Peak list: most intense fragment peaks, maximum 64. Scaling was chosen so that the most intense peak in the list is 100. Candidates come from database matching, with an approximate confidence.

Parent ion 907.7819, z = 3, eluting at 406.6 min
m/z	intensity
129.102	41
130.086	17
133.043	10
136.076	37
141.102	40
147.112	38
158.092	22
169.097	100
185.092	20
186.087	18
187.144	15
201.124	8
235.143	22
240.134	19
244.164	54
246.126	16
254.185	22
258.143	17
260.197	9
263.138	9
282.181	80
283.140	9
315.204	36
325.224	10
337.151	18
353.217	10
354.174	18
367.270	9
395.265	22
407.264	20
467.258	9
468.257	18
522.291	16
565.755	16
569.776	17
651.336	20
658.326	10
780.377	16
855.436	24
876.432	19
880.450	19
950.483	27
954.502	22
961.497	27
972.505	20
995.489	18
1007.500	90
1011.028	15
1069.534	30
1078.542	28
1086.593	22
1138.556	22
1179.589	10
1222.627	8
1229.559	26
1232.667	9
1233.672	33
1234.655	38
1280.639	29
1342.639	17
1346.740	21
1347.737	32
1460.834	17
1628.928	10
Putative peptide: YVVEHNLVDC[+57.0215]IVTTAGGIEEDFIK (prob. 99%)
Theoretical neutral mass: 2720.3367 Da | Mass error: -4.7 ppm | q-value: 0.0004 | Source protein: deoxyhypusine synthase (TRIADDRAFT_20912, B3RNI1) | Observed mass: 2720.324 Da | Order not shown by the fragments: Y1-V2, V3-L7, G17-I18
Interpreted peaks: 147.112 y1, 260.197 y2, 407.264 y3, 522.291 y4, 651.336 y5, 780.377 y6, 950.483 y8, 1007.500 y9, 1078.542 y10, 1179.589 y11, 1280.639 y12, 263.138 b2, 855.436 b7, 954.502 b8, 1069.534 b9, 1229.559 b10, 1342.639 b11, 129.102 y1-H2O, 130.086 y1-NH3, 876.432 y7-NH3, 235.143 a2, 186.087 internal-AGG, 133.043 imm(C(cam)), 136.076 imm(Y)

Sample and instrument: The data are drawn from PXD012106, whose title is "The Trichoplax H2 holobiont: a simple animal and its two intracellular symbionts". Sample source (organism): Trichoplax sp. H2. Protease for the digest: trypsin. Note that the data were acquired on Q Exactive with HCD fragmentation.